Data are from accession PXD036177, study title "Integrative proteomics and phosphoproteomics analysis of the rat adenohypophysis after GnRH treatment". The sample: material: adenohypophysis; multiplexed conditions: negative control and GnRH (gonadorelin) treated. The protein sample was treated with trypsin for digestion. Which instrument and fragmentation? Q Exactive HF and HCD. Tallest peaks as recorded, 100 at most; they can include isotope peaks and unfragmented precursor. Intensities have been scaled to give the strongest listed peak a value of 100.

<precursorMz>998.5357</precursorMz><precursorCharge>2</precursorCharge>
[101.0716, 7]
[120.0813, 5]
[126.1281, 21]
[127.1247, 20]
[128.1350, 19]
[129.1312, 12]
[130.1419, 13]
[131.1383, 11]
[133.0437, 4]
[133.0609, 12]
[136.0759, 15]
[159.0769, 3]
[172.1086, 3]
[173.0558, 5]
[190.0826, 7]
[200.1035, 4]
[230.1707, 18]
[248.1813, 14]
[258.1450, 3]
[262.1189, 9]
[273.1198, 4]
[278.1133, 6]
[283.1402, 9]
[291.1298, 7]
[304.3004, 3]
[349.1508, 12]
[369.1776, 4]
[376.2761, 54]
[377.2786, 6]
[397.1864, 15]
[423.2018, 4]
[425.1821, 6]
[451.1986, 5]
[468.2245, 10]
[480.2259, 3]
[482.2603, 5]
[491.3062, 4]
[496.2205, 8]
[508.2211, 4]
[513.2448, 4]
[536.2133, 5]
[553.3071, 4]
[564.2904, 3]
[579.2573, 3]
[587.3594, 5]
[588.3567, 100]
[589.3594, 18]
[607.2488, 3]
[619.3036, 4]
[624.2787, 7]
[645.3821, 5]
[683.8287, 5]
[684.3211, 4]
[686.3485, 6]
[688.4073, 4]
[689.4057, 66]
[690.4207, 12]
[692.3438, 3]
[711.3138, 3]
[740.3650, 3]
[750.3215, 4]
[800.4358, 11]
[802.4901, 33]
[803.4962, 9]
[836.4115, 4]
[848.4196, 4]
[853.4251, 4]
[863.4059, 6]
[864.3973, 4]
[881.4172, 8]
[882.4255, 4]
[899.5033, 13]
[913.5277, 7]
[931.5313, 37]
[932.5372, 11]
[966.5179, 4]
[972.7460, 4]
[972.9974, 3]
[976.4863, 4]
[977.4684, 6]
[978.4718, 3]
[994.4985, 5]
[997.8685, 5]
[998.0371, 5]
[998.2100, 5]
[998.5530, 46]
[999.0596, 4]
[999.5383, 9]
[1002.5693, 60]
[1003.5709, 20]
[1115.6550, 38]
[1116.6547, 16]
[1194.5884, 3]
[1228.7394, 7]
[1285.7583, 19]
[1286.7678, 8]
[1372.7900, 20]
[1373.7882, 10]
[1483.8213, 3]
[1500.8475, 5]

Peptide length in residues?
It contains 17 residues.

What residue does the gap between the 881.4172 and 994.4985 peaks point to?
Here the gap is 113.0813, a match for leucine or isoleucine (L/I) with its residue mass of 113.0841.

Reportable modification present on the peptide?
Yes, namely a TMT 6/10/11-plex tag on K17.

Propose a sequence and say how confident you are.
- FGGYAQSGLLAEITPDK(+229.16): 0.99

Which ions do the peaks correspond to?
101.0716 Q immonium; 120.0813 F immonium; 126.1281 reporter ion; 127.1247 reporter ion; 128.1350 reporter ion; 129.1312 reporter ion; 130.1419 reporter ion; 131.1383 reporter ion; 136.0759 Y immonium; 172.1086 internal AQ-28; 200.1035 internal AQ; 230.1707 intact tag; 258.1450 internal SGL; 262.1189 b3; 273.1198 internal QSG; 278.1133 internal GGY; 349.1508 internal GGYA; 376.2761 y1; 377.2786 y1 13C; 397.1864 a4; 425.1821 b4; 468.2245 a5; 491.3062 y2; 496.2205 b5; 588.3567 y3; 589.3594 y3 13C; 607.2488 b6-17; 624.2787 b6; 689.4057 y4; 711.3138 b7; 750.3215 b8-18; 802.4901 y5; 803.4962 y5 13C; 853.4251 a9; 863.4059 b9-18; 864.3973 b9-17; 881.4172 b9; 882.4255 b9 13C; 913.5277 y6-18; 931.5313 y6; 932.5372 y6 13C; 976.4863 b10-18; 977.4684 b10-17; 978.4718 b10-17 13C; 994.4985 b10; 1002.5693 y7; 1003.5709 y7 13C; 1115.6550 y8; 1116.6547 y8 13C; 1194.5884 b12; 1228.7394 y9; 1285.7583 y10; 1286.7678 y10 13C; 1372.7900 y11; 1373.7882 y11 13C; 1483.8213 y12-17; 1500.8475 y12

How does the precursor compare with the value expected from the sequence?
Theoretical m/z 998.5331; mass error +2.6 ppm.

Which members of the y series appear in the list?
y1, y2, y3, y4, y5, y6, y7, y8, y9, y10, y11 and y12.

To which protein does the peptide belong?
Maltose/maltodextrin-binding periplasmic protein (malE, P0AEX9, Escherichia coli), residues 93 to 109.